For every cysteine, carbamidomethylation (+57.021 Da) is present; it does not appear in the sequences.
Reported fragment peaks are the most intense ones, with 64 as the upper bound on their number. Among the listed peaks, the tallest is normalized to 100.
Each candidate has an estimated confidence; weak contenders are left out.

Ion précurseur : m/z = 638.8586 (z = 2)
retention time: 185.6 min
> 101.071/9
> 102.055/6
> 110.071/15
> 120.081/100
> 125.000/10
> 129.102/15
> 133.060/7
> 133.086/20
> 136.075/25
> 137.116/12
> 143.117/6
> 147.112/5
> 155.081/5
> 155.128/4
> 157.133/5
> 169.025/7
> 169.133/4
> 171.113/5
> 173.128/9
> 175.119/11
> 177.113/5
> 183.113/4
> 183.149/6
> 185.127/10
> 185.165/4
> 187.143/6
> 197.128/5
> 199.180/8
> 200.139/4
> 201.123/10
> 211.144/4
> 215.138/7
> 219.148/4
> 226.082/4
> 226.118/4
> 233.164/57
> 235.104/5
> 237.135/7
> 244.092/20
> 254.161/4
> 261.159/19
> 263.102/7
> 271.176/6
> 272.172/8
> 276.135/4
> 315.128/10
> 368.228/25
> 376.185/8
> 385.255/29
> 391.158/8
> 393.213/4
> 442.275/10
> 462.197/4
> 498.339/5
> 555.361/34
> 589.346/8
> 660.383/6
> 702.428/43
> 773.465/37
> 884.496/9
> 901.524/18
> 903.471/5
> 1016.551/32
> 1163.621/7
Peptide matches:
* LFDQAFGLPRL	99%
Calculated monoisotopic mass: 1275.6976 Da | Mass error: +4.0 ppm | Intensity explained: 64% | Cleavages seen: 8 of 10 | Taxon: Homo sapiens | Precursor neutral mass: 1275.703 Da | Residues whose order the peaks leave open: P9-L11
Peak labels: {"120.081": "Imm-F", "233.164": "a2", "702.428": "y6", "773.465": "y7", "555.361": "y5", "1016.551": "y9", "385.255": "y3", "368.228": "y3-NH3", "244.092": "int(DQ)", "261.159": "b2", "901.524": "y8", "315.128": "int(DQA)", "884.496": "y8-NH3", "101.071": "Imm-Q", "391.158": "int(FDQ)", "376.185": "b3", "263.102": "int(FD)", "1163.621": "y10", "183.149": "int(LP-CO)", "143.117": "int(GL-CO)", "271.176": "y2-NH3", "498.339": "y4", "171.113": "int(GL)", "276.135": "int(AFG)", "462.197": "int(FDQA)", "211.144": "int(LP)", "254.161": "int(PR)"}

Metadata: In terms of species, the sample is from Homo sapiens. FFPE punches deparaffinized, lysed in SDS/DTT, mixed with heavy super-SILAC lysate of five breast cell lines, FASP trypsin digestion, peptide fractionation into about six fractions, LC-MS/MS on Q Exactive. Recorded for this sample: material: breast tumour tissue (FFPE) spiked with super-SILAC mix. The fragments were produced by HCD.